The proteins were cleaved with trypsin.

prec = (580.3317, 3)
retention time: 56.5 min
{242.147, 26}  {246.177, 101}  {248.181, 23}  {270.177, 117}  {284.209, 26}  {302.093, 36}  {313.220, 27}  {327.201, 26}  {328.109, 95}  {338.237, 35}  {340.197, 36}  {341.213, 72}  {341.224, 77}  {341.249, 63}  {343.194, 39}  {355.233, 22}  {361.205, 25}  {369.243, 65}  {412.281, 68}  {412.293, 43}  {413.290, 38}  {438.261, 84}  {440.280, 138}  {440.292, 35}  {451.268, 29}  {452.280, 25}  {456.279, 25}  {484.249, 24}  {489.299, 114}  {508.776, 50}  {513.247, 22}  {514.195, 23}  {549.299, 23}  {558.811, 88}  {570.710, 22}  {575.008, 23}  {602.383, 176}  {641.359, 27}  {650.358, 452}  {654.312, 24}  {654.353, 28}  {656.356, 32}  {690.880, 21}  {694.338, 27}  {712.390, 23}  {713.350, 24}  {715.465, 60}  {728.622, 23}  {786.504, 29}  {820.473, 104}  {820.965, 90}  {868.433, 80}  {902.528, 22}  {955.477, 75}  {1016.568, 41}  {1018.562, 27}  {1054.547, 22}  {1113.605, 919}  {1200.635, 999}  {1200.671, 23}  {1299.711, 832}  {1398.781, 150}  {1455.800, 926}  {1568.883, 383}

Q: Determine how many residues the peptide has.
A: Number of residues: 17.

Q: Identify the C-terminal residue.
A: Lysine, symbol K.

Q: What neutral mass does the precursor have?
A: 1737.973 Da, obtained as 3 × (m/z − 1.00728).

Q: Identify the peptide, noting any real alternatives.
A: VALGVVSPDDALIKDVK - confident, 99%

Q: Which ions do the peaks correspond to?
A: 246.177 -> y2 +VK; 361.205 -> y3 +D; 489.299 -> y4 +K; 602.383 -> y5 +I; 715.465 -> y6 +L; 786.504 -> y7 +A; 451.268 -> y8(2+) +D; 1016.568 -> y9 +D; 508.776 -> y9(2+); 1113.605 -> y10 +P; 1200.635 -> y11 +S; 1299.711 -> y12 +V; 650.358 -> y12(2+); 1398.781 -> y13 +V; 1455.800 -> y14 +G; 1568.883 -> y15 +L; 820.473 -> y16(2+) +A; 341.213 -> b4; 440.292 -> b5 +V; 343.194 -> y3-H2O; 641.359 -> y12-H2O(2+); 690.880 -> y13-H2O(2+); 313.220 -> a4; 242.147 -> ALG internal; 270.177 -> LGV internal; 456.279 -> IKDV internal

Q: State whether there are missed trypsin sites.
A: Cleavage was missed after K14, for a total of 1.